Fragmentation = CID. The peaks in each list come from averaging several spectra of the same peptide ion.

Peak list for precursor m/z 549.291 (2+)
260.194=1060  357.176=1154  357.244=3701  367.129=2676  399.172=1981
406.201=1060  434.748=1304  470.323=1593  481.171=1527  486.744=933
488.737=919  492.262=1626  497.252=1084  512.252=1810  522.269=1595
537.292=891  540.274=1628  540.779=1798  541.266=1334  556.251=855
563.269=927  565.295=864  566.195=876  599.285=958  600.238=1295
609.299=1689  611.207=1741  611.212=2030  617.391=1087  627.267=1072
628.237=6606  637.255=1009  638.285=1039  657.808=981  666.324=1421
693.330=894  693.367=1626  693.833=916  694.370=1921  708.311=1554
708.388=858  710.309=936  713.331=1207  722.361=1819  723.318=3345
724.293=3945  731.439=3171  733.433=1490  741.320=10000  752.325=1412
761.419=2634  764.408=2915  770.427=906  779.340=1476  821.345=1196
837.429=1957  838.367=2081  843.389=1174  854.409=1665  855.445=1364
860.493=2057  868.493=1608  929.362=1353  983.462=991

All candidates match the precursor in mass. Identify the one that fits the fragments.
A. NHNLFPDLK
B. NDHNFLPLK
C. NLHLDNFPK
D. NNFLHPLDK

The peptide is NDHNFLPLK (B). b and y ions that find a matching peak: 3 for A, 13 for B, 2 for C and 1 for D.

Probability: 99%
Peak labels: 741.320 = b6, 628.237 = b5, 724.293 = b6-NH3, 357.244 = y3, 723.318 = b6-H2O, 731.439 = y6, 367.129 = b3, 838.367 = b7, 611.212 = b5-NH3, 399.172 = int. HNF, 512.252 = int. HNFL, 540.779 = precursor-H2O²⁺ isotope, 540.274 = precursor-H2O²⁺, 492.262 = y8²⁺, 868.493 = y7, 470.323 = y4, 481.171 = b4, 434.748 = y7²⁺, 600.238 = a5, 713.331 = a6, 821.345 = b7-NH3, 617.391 = y5, 260.194 = y2